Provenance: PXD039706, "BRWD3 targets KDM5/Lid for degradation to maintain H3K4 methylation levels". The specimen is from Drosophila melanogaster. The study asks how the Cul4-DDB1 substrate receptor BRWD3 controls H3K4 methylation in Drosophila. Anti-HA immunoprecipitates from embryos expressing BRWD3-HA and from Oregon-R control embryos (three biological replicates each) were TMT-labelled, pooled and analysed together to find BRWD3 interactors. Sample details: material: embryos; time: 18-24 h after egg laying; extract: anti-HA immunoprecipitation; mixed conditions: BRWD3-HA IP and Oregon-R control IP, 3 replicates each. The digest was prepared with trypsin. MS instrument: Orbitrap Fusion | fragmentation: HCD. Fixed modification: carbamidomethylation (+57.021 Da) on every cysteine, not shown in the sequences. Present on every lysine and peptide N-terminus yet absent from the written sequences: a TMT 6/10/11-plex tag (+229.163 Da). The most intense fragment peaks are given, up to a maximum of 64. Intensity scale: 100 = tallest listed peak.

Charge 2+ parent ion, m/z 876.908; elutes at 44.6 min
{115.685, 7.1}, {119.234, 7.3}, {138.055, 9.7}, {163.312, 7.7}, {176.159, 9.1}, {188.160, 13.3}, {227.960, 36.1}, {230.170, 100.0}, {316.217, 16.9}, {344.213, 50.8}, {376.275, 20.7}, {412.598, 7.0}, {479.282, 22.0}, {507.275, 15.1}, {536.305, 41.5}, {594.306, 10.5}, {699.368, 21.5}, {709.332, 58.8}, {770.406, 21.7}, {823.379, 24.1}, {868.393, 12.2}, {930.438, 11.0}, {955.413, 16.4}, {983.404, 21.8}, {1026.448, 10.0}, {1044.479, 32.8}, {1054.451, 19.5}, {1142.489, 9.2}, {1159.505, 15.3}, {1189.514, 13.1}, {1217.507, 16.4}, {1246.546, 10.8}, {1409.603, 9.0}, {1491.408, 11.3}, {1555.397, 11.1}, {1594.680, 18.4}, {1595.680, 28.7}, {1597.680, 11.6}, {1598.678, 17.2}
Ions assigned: 376.275 (y1), 536.305 (y2), 699.368 (y3), 770.406 (y4), 930.438 (y5), 1044.479 (y6), 1159.505 (y7), 1246.546 (y8), 1409.603 (y9), 344.213 (b1), 507.275 (b2), 594.306 (b3), 709.332 (b4), 823.379 (b5), 983.404 (b6), 1054.451 (b7), 1217.507 (b8), 1142.489 (y7-NH3), 316.217 (a1), 479.282 (a2), 955.413 (a6), 1026.448 (a7), 1189.514 (a8), 868.393 (parent-NH3++), 230.170 (whole tag)
First choice: NYSDNCAYCK
ID confidence: 0.99
Modifications: only the fixed ones
Formula: C68[13C]8H115N17[15N]2O24S2
Monoisotopic mass: 1751.8013 Da
Share of listed intensity explained: 75%
Bonds covered: 9 of 9
Taxon: Drosophila melanogaster
Observed mass: 1751.801 Da